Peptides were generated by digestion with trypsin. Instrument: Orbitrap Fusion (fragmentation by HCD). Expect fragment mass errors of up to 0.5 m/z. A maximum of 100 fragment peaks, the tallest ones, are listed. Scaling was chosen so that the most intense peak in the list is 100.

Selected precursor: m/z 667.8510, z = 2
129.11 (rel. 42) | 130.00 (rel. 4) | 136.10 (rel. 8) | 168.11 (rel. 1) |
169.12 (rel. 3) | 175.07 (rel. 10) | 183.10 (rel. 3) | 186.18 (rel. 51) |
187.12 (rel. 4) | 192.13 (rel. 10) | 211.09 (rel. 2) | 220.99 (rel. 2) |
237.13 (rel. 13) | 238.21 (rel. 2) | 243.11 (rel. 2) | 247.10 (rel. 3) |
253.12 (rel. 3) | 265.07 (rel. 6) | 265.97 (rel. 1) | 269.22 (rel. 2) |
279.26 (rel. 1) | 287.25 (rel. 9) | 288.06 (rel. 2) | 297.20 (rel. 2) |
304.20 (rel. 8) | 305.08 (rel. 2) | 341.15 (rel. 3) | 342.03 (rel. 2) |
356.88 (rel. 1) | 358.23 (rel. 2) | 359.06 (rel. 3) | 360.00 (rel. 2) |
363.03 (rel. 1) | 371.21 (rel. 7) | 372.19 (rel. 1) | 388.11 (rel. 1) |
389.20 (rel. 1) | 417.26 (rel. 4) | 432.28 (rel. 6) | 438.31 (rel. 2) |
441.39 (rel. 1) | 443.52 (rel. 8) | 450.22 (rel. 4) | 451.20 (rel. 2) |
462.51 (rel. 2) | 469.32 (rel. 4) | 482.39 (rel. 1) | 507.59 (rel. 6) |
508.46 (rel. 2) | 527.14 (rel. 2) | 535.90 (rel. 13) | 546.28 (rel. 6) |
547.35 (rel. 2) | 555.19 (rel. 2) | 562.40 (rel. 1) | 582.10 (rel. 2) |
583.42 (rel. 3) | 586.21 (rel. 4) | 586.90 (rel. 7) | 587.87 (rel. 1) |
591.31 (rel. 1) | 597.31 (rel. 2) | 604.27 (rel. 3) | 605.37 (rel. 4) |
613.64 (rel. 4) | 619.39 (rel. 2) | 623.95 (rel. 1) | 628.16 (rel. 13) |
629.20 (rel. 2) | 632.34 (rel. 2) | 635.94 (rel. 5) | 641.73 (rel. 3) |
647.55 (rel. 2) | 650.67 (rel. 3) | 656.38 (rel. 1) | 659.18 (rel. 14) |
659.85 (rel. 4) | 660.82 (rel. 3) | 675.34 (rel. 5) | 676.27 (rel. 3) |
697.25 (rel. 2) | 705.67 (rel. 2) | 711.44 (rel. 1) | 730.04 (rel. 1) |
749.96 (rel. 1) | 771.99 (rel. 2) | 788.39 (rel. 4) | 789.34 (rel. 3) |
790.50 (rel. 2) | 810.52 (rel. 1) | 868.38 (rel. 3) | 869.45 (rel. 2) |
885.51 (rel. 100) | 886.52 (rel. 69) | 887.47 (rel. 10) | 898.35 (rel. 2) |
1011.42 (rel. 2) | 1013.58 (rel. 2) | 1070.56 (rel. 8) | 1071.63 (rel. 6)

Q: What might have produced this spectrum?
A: YTGKPLEEIER
Probability correct: 0.99

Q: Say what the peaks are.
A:
175.07 → y1
237.13 → a2
247.10 → b2-H2O
265.07 → b2
287.25 → y2-NH3
304.20 → y2 or b3-H2O
417.26 → y3
432.28 → b4-H2O
450.22 → b4
535.90 → y9++
546.28 → y4
632.34 → a6
659.18 → prec-H2O++
675.34 → y5
788.39 → y6
868.38 → y7-NH3
869.45 → y7-NH3 isotope
885.51 → y7
886.52 → y7 isotope
1070.56 → y9
1071.63 → y9 isotope